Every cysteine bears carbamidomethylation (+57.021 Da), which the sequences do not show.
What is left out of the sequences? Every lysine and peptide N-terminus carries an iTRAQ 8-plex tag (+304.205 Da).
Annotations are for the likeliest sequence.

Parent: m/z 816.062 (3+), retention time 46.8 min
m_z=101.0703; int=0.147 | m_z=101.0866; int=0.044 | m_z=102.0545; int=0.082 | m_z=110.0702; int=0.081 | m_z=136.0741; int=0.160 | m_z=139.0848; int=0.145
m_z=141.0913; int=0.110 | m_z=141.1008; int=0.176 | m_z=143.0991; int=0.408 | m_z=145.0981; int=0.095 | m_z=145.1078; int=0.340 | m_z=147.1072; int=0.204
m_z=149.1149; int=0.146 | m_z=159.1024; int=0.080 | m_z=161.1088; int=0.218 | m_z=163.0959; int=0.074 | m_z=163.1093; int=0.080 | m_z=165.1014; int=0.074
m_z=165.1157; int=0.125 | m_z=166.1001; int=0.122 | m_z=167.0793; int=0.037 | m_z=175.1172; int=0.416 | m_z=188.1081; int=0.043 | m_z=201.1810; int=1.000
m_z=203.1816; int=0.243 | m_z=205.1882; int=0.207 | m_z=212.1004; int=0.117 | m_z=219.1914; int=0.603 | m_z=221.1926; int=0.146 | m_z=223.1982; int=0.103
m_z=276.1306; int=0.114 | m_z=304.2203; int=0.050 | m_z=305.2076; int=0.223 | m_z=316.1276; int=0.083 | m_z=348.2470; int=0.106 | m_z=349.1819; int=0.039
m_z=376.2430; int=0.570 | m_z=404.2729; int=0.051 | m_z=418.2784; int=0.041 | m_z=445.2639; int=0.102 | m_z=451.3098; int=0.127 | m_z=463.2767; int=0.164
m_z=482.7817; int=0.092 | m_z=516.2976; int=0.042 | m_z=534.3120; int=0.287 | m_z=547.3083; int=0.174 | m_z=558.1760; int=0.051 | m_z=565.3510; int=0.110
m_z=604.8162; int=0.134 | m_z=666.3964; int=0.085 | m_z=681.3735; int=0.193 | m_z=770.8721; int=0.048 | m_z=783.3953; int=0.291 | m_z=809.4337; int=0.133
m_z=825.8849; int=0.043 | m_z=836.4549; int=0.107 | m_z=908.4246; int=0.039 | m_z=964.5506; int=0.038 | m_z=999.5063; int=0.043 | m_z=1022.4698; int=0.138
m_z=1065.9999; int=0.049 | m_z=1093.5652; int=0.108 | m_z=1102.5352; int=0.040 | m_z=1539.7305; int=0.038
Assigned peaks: {"Q immonium": 101.0703, "E immonium": 102.0545, "y(1)": 175.1172, "tag ion": 305.2076, "a(1)": 348.2470, "b(1)": 376.2430, "b(2)-H2O": 445.2639, "b(2)": 463.2767, "y(5)^2": 482.7817, "b(3)-H2O": 516.2976, "b(3)": 534.3120, "y(6)^2": 547.3083, "y(7)^2": 604.8162, "b(4)": 681.3735, "precursor-H3PO4^3": 783.3953, "b(5)": 809.4337, "y(5)": 964.5506, "y(10)-H3PO4": 1539.7305}
Candidates:
* ASAFQFS(ph)DDEEEVKR | 0.99
Mods: phosphorylation on S7
Theoretical neutral mass: 2445.1675 Da
Intensity explained: 33%
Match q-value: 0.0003
Source protein: Eukaryotic translation initiation factor 3 subunit C (eIF3c, A1ZAX1)
Position in protein: 28-42
Precursor neutral mass: 2445.164 Da
Order not shown by the fragments: F6-D8, E11-K14

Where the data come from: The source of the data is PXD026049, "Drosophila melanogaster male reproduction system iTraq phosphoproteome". The sample under study is from Drosophila melanogaster. Sample conditions: material: male reproductive system (testis, accessory gland, ejaculatory duct, ejaculatory bulb); extract: TiO2 phosphopeptide enrichment; mixed conditions: Wolbachia wMel-infected and uninfected males, 3 replicates each. The protease used was trypsin. Setup: Q Exactive HF, HCD.